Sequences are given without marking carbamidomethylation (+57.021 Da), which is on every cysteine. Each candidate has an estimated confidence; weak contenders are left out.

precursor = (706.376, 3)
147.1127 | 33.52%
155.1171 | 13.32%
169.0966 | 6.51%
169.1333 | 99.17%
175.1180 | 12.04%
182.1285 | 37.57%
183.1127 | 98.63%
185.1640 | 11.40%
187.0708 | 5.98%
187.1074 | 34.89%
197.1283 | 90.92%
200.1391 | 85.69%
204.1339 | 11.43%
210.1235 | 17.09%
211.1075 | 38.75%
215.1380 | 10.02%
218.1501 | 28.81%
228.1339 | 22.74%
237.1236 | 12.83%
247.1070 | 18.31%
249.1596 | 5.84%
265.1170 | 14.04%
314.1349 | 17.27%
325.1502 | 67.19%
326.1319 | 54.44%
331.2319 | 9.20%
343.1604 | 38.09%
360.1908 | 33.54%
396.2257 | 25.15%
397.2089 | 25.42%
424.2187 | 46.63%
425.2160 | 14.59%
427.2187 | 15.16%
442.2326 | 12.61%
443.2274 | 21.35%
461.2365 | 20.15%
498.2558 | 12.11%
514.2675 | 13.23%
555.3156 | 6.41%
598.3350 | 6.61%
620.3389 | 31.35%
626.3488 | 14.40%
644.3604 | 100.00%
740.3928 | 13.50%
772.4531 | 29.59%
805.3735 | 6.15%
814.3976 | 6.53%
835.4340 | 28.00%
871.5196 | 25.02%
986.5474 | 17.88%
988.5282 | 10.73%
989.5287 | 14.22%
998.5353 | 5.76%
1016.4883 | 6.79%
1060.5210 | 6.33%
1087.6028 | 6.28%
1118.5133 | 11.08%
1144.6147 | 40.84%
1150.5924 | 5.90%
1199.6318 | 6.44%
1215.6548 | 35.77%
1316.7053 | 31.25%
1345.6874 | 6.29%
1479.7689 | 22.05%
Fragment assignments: 147.11 y1, 169.13 VP-CO internal, 197.13 VP internal, 200.14 a2, 210.12 b2-H2O, 211.11 b2-NH3, 218.15 y2, 228.13 b2, 237.12 YT-CO internal, 247.11 YT-H2O internal, 265.12 YT internal, 314.13 PSE internal, 325.15 b3-H2O, 326.13 b3-NH3, 331.23 y3, 343.16 b3, 360.19 PVY internal, 424.22 b4-H2O, 427.22 PSEI internal, 442.23 b4, 461.24 PVYT internal, 498.26 PSEIA internal, 620.34 b6-H2O, 626.35 y6-H2O, 644.36 y6, 740.39 y14²⁺, 772.45 y7, 871.52 y8, 986.55 y9, 1087.60 y10, 1144.61 y11, 1215.65 y12, 1316.71 y13, 1479.77 y14
Best hit: QVDVPVYTAGTDVKPSEIAK
Certainty: near certain, 99%
Alternative assignments: -
Modifications: none; Elemental formula: C94H153N23O32; Explained intensity: 71%; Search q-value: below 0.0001; Source protein: signal-recognition-particle GTPase (LOC100782581, I1JQ35); Protein positions: 230-249; Protein's organism: Glycine max

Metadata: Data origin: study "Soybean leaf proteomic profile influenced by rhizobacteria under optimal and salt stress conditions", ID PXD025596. The sample is from Glycine max. The sample: material: leaf; setting: growth chamber, vermiculite; time: 28 days after planting. The protease used was trypsin. Which instrument? Q Exactive HF.